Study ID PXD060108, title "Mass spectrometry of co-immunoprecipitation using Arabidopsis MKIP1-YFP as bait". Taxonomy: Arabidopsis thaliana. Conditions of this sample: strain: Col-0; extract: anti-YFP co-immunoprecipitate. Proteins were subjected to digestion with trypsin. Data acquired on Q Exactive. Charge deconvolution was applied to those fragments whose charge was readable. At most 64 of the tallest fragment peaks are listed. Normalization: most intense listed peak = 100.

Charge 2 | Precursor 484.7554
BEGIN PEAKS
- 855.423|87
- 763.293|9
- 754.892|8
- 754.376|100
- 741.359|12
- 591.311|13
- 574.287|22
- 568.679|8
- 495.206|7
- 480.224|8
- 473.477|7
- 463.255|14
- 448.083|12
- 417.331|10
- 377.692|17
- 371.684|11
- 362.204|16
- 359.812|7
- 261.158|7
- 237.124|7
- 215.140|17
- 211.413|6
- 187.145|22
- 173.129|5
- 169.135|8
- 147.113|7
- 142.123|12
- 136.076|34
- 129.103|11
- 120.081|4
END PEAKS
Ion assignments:
  147.113 y1 +K
  261.158 y2 +N
  362.204 y3 +T
  463.255 y4 +T
  591.311 y5 +Q
  754.376 y6 +Y
  377.692 y6++
  855.423 y7 +T
  215.140 b2 +LT
  129.103 y1-H2O
  574.287 y5-NH3
  187.145 a2
  136.076 imm Y
Sequence: LTYQTTNK
Confidence in the match: very high, 99%
PTMs: none
Formula: C42H69N11O15
Theoretical neutral mass: 967.4975 Da
Mass error: -1.3 ppm
Bonds covered: 7 of 7